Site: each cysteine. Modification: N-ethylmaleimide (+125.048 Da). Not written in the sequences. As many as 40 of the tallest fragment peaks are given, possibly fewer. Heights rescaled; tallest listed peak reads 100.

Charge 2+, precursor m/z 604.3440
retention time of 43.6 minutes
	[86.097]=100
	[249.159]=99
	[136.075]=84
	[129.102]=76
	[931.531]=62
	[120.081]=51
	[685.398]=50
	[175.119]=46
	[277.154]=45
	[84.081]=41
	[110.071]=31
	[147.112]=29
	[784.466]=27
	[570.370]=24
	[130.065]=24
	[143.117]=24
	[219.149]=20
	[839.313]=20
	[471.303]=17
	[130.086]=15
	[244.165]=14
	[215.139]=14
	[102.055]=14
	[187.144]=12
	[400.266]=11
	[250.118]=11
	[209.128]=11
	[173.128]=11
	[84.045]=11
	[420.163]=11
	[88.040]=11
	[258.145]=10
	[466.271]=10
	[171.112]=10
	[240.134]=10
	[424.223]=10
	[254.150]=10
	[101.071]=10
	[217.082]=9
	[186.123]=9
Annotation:
m/z 175.119: y1+
m/z 400.266: y3+
m/z 471.303: y4+
m/z 570.370: y5+
m/z 685.398: y6+
m/z 784.466: y7+
m/z 931.531: y8+
m/z 466.271: y8++
m/z 277.154: b2+
m/z 424.223: b3+
m/z 249.159: a2+
m/z 143.117: VA-CO internal
m/z 171.112: VA internal
m/z 84.081: immonium K-NH3
m/z 86.097: immonium L/I
m/z 88.040: immonium D
m/z 120.081: immonium F
m/z 136.075: immonium Y
Candidate: YIFVDVAPKR - 0.99
Modified residues: none
Chemical formula: C58H90N14O14
Share of listed intensity explained: 65%
Observed mass: 1206.673 Da

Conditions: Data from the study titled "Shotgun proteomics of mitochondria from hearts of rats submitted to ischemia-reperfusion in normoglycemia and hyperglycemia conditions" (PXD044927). Source organism: Rattus norvegicus. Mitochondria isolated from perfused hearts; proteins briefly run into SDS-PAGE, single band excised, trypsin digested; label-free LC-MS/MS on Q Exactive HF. The sample: material: cardiac mitochondria; treatment: ex vivo ischemia-reperfusion; medium: hyperglycemic Krebs-Henseleit buffer. Cleavage enzyme: trypsin. Measured on Q Exactive HF.